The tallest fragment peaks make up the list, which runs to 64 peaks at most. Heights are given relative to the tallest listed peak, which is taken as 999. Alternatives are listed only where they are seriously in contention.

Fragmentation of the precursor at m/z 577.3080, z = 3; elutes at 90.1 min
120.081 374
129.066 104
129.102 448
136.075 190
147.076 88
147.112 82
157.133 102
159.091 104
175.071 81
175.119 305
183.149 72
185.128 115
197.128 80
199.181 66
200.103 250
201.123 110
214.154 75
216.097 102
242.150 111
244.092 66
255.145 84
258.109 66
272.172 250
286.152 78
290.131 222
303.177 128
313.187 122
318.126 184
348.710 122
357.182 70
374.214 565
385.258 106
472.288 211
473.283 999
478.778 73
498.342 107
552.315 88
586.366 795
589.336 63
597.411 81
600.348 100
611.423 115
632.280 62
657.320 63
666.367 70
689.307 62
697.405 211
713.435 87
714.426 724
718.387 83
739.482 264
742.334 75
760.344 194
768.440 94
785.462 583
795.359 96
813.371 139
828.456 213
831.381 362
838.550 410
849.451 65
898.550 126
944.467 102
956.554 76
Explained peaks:
175.119 y1
303.177 y2
374.214 y3
473.283 y4
586.366 y5
714.426 y6
785.462 y7
898.550 y8
175.071 b2
689.307 b7
760.344 b8
831.381 b9
944.467 b10
286.152 y2-NH3
697.405 y6-NH3
768.440 y7-NH3
244.092 b3-H2O
742.334 b8-H2O
813.371 b9-H2O
147.076 a2
129.066 GA internal
157.133 AL-CO internal
185.128 AL internal
200.103 AQ internal
214.154 QL-CO internal
216.097 SQ internal
242.150 QL internal
258.109 QE internal
313.187 LAQ internal
Putative IDs:
- SSSQELGAALAQLVAQR selected as M+1, fairly high, 90%
PTMs: none | Share of listed intensity explained: 58% | Backbone bonds with an ion: 11 of 16 | Protein's organism: Homo sapiens | Neutral mass: 1728.902 Da (M+1 peak) | Residues whose order the peaks leave open: S3-G7

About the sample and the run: This one is from Homo sapiens. Dissociation method: HCD.